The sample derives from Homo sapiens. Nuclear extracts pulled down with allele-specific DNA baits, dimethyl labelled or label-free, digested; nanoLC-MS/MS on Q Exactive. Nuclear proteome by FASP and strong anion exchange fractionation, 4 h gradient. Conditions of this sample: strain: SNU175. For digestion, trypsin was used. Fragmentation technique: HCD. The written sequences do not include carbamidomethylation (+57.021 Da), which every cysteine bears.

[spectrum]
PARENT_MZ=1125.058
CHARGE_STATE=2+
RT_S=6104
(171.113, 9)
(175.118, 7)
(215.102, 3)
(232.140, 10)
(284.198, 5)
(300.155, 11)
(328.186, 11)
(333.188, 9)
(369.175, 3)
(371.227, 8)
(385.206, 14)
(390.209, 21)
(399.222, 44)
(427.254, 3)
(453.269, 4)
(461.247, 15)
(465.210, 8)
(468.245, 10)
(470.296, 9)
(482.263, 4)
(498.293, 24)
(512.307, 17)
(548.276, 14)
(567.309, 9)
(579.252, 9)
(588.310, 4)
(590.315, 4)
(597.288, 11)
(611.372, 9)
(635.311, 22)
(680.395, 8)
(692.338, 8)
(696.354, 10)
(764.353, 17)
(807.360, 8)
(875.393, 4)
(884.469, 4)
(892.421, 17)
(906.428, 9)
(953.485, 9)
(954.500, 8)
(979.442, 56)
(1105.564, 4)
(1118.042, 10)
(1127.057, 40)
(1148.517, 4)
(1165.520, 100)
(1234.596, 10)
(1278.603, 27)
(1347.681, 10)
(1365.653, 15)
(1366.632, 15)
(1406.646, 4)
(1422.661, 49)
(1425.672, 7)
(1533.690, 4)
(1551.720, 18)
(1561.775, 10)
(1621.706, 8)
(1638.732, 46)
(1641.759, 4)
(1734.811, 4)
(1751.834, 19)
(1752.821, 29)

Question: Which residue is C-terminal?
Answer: R, that is, arginine.

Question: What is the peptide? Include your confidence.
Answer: VALDVLSEGSIWSQESSAGTGR, almost certain

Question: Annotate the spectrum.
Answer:
1165.520: y11+
979.442: y10+
1422.661: y14+
1638.732: y16+
399.222: b4+
1278.603: y12+
498.293: b5+
635.311: y7+
390.209: y4+
1751.834: y17+
764.353: y8+
892.421: y9+
1365.653: y13+
461.247: y5+
548.276: y6+
300.155: internal-ALD
328.186: internal-LDV
232.140: y2+
611.372: b6+
171.113: b2+
953.485: b10-H2O+
333.188: y3+
470.296: a5+
1621.706: y16-NH3+
680.395: b7-H2O+
371.227: a4+
175.118: y1+
284.198: b3+
1734.811: y17-NH3+
875.393: y9-NH3+
884.469: b9+
1533.690: y15-H2O+
215.102: internal-DV